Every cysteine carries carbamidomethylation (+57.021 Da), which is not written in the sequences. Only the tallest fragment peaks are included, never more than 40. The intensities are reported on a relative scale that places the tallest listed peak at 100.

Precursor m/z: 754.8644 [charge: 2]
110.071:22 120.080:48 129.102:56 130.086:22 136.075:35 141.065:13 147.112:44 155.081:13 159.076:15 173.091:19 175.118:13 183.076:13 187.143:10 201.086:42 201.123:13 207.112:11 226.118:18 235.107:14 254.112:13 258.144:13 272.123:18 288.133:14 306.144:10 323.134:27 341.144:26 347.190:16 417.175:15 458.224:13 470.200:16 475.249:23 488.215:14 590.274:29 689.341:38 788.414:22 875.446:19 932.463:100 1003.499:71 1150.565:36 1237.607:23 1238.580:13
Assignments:
147.112: y1 +K
347.190: y3 +AE
475.249: y4 +Q
590.274: y5 +D
689.341: y6 +V
788.414: y7 +V
875.446: y8 +S
932.463: y9 +G
1003.499: y10 +A
1150.565: y11 +F
1237.607: y12 +S
201.086: b2 +EA
272.123: b3 +A
129.102: y1-H2O
130.086: y1-NH3
258.144: y2-H2O
458.224: y4-NH3
183.076: b2-H2O
254.112: b3-H2O
341.144: b4-H2O
488.215: b5-H2O
173.091: a2
141.065: internal-AS-H2O
159.076: internal-AS
207.112: internal-SF-CO
235.107: internal-SF
288.133: internal-ASF-H2O
306.144: internal-ASF
120.080: immonium F
Peptide: EAASFAGSVVDQAEK
Reliability: very strong, 99%
Formula: C64H101N17O25
Calculated mass: 1507.7155 Da
Explained intensity: 80%
Neutral mass: 1507.714 Da
Residues the ladder does not order: E1-A2, A13-E14

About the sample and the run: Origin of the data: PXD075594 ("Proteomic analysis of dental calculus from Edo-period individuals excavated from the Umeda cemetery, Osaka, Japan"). The peptides result from digestion with trypsin. Mass spectrometer Q Exactive Plus, fragmentation HCD.